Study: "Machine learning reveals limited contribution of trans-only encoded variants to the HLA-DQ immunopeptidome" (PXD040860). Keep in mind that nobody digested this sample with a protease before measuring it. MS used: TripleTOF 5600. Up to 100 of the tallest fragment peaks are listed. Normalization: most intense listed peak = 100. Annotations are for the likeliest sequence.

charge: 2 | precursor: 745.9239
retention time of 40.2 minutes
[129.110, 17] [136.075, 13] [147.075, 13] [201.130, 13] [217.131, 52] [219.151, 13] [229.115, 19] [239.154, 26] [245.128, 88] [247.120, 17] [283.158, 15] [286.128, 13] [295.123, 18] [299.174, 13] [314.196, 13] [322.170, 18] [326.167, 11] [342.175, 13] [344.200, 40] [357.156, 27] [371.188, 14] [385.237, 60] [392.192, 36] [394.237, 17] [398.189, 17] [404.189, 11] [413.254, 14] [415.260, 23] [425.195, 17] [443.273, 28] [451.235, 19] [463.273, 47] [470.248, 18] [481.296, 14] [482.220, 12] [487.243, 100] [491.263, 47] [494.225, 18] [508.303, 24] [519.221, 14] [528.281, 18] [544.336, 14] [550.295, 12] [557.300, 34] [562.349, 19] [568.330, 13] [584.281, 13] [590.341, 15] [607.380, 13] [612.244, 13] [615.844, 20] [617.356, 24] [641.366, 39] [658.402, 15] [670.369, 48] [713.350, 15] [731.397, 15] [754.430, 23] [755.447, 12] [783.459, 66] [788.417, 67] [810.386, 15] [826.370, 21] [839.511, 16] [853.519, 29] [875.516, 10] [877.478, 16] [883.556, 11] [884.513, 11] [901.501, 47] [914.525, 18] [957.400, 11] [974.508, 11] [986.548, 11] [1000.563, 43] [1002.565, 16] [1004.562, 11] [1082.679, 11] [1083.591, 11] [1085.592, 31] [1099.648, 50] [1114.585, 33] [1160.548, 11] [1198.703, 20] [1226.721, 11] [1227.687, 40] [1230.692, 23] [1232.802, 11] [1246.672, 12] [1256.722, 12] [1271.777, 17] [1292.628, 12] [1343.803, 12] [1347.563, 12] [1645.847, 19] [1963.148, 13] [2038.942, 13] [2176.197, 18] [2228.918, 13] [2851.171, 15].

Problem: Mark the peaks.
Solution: {"217.131": "a2+", "245.128": "b2+", "344.200": "internal PFV", "392.192": "b3+", "413.254": "internal LGNK", "443.273": "internal PFVV", "463.273": "a4+", "491.263": "b4+", "590.341": "b5+", "615.844": "b11++", "617.356": "y5+", "731.397": "y6+", "788.417": "y7+", "901.501": "y8+", "1000.563": "y9+", "1002.565": "b9+", "1099.648": "y10+", "1230.692": "b11+", "1246.672": "y11+", "1343.803": "b12+"}

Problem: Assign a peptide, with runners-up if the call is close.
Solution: FPFVVLGNKIDLE [secure]